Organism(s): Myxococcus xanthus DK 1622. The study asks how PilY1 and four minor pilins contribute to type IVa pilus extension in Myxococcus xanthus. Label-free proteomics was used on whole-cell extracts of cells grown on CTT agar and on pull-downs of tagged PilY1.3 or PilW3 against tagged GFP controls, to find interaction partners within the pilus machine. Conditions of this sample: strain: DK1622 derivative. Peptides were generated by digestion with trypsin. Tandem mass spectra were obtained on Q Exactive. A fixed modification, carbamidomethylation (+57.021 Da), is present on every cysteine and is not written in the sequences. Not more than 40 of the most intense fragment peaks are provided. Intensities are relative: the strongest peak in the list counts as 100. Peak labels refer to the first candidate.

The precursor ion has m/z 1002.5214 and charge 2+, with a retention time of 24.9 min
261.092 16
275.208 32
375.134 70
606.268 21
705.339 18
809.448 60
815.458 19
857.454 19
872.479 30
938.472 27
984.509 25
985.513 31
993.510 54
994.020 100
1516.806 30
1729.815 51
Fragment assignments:
m/z 261.092: b2
m/z 275.208: y2
m/z 375.134: b3
m/z 809.448: y8
m/z 815.458: y17++
m/z 872.479: y18++
m/z 993.510: prec-H2O++
m/z 994.020: prec-NH3++
m/z 1516.806: y16
m/z 1729.815: b18
Peptide call: MENLGTAGARPPPPPGGEKK
Estimated confidence: good, 90%
Modifications: none; Theoretical neutral mass: 2003.0258 Da; Explained intensity: 76%; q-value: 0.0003; Source protein: Cell shape determination protein CcmA (MXAN_7475, Q1CVJ5); Location: 131-150; Organism: Myxococcus xanthus; Neutral mass: 2003.028 Da; Order not shown by the fragments: M1-E2, G5-P12, P13-E18